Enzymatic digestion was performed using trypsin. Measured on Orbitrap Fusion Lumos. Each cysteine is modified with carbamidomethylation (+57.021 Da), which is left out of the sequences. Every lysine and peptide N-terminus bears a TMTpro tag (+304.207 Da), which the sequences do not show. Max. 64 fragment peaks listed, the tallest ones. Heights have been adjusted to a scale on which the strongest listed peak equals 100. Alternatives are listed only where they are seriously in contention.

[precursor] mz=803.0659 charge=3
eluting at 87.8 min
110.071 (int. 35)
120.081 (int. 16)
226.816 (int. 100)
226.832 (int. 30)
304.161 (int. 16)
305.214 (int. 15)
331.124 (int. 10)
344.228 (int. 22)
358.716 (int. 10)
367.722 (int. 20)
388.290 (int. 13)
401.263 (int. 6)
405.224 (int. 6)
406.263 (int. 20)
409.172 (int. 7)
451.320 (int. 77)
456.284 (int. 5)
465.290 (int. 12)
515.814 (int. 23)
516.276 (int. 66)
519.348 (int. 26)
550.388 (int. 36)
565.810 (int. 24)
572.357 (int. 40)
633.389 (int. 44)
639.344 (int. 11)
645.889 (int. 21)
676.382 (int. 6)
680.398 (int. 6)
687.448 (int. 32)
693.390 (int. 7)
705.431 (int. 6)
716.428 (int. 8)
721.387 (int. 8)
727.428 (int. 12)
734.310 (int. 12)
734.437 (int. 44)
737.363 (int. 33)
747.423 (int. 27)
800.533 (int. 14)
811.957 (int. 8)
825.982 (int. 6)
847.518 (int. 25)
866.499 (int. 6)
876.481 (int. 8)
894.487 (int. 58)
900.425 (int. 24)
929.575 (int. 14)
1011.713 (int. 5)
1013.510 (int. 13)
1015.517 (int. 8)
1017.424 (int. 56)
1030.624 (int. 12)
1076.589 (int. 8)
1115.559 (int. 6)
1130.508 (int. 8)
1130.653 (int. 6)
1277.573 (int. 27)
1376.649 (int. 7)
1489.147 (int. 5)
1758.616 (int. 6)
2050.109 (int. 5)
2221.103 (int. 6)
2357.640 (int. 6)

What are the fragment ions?
y2 +ER = 304.161 | y5 +EWD = 734.310 | y8 +PAD = 1017.424 | y9 +I = 1130.508 | y10 +F = 1277.573 | y11 +V = 1376.649 | b3 +LEE = 676.382 | b4 +A = 747.423 | b5 +F = 894.487 | b6²⁺ +H = 516.276 | b7²⁺ +V = 565.810 | b8²⁺ +F = 639.344 | b5-H2O = 876.481 | a2 = 519.348 | imm. H = 110.071 | imm. F = 120.081 | tag ion = 305.214

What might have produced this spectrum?
LEEAFHVFIPADEWDER 0.99

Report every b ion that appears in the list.
b3, b4, b5, b6, b7 and b8.

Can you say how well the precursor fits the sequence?
Referenced to the computed m/z of 803.0678, the error is -2.4 ppm.

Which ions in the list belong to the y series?
y2, y5, y8, y9, y10 and y11.